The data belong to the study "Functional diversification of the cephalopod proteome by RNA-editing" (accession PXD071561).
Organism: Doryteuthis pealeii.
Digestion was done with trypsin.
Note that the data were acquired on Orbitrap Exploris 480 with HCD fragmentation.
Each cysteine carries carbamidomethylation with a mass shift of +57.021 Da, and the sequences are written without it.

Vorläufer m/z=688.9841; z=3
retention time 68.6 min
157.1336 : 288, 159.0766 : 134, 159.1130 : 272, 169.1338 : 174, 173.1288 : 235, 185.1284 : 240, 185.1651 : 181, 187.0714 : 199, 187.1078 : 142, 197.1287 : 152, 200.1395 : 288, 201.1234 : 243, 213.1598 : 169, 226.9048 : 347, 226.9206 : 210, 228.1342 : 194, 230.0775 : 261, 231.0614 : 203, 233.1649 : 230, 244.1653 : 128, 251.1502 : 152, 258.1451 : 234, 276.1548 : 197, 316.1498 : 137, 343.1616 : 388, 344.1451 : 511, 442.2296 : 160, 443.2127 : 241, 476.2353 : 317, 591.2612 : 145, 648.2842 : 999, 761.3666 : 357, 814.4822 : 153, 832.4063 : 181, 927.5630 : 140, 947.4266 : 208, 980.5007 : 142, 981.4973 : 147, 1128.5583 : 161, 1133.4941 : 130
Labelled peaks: 276.15: y2+ +EK | 476.24: y4+ +AE | 591.26: y5+ +D | 648.28: y6+ +G | 761.37: y7+ +I | 832.41: y8+ +A | 947.43: y9+ +D | 1133.49: y11+ +GE | 231.06: b2+ +N[Deamidated]D | 344.15: b3+ +L | 443.21: b4+ +V | 258.15: y2-H2O+ | 316.15: a3+ | 157.13: int. IA-CO | 159.08: int. GE-CO | 185.13: int. IA | 185.17: int. LV-CO | 187.07: int. GE | 213.16: int. LV
Best match: N[Deamidated]DLVIAMSSGEDAIGDAEEK
ID confidence: 60%
Next best: NDLVIAMSSGEDAIGDAEEK via the M+1 peak - 30%
Measured neutral mass: 2063.930 Da